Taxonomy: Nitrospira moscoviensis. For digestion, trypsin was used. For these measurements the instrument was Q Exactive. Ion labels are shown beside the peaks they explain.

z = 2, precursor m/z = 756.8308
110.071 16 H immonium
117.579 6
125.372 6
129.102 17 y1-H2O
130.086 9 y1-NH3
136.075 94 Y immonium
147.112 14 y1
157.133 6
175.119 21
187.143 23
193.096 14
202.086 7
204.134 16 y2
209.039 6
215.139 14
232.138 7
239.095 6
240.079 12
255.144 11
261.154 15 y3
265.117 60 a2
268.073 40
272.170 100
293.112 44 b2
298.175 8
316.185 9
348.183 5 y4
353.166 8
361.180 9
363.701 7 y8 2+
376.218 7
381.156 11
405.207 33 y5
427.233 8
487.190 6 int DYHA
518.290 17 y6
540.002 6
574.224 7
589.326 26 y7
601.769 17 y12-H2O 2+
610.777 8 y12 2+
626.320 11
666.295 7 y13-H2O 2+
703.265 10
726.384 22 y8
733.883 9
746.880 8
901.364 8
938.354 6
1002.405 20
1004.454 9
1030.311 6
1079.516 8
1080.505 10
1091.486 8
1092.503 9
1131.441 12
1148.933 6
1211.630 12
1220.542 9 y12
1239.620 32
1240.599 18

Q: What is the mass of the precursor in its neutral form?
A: Multiplying (m/z − 1.00728) by 2 gives a neutral mass of 1511.647 Da.

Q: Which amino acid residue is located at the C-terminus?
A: Lysine, K.

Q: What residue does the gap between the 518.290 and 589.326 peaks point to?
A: The peaks are 71.036 apart, matching alanine (A) with residue mass 71.037.

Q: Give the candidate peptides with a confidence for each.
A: YEESDYHAIGSGGK
Confidence: 99%